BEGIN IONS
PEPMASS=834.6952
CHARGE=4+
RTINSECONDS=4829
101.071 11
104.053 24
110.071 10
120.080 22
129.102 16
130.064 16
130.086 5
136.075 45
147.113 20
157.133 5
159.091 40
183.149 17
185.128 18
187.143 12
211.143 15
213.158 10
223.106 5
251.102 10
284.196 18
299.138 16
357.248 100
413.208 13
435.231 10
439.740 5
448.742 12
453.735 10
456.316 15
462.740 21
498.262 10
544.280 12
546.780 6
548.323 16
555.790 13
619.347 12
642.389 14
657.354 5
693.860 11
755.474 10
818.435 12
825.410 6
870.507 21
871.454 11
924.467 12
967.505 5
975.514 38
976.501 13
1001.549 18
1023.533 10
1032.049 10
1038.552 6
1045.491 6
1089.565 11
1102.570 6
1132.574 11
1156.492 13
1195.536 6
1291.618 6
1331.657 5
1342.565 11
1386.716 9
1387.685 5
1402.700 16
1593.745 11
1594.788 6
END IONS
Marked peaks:
ion	m/z
y1+ +K	147.113
y3+ +PI	357.248
y4+ +V	456.316
y5+ +W	642.389
y6+ +I	755.474
y7+ +D	870.507
y8+ +M	1001.549
y9+ +M	1132.574
y11+ +AQ	1331.657
y12+ +A	1402.700
y17++	975.514
y18++ +L	1032.049
y23+++	871.454
b7+	825.410
b7++	413.208
b8+ +V	924.467
b8++	462.740
b9+ +V	1023.533
b10++ +S	555.790
b12+ +YL	1386.716
b12++	693.860
b17++	967.505
b19++ +AA	1038.552
b20++ +Q	1102.570
y1-H2O+	129.102
y1-NH3+	130.086
y11-H2O++	657.354
y14-NH3++	818.435
b8-H2O++	453.735
b10-H2O++	546.780
a2+	187.143
internal IA-CO	157.133
internal LP-CO	183.149
internal IA	185.128
internal LP	211.143
internal SY-CO	223.106
internal SY	251.102
internal PLSH	435.231
internal PLSHIA	619.347
Imm-Q	101.071
Imm-M	104.053
Imm-H	110.071
Imm-Y	136.075
Imm-W	159.091
Peptide call: LTDKHETVVSYLPLSHIAAQMMDIWVPIK (0.99)
Elemental formula: C153H243N37O42S2
Calculated mass: 3334.7458 Da
Intensity explained: 76%
Bond coverage: 18 of 28
Protein: Long-chain-fatty-acid--CoA ligase ACSBG2 (ACSBG2, Q5FVE4)
Organism: Homo sapiens
Measured neutral mass: 3334.752 Da
Stretches of unproven order: L1-E6, P13-I17, P27-I28

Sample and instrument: Sampled organism(s): Homo sapiens. For digestion, trypsin was used. The data were collected using HCD fragmentation.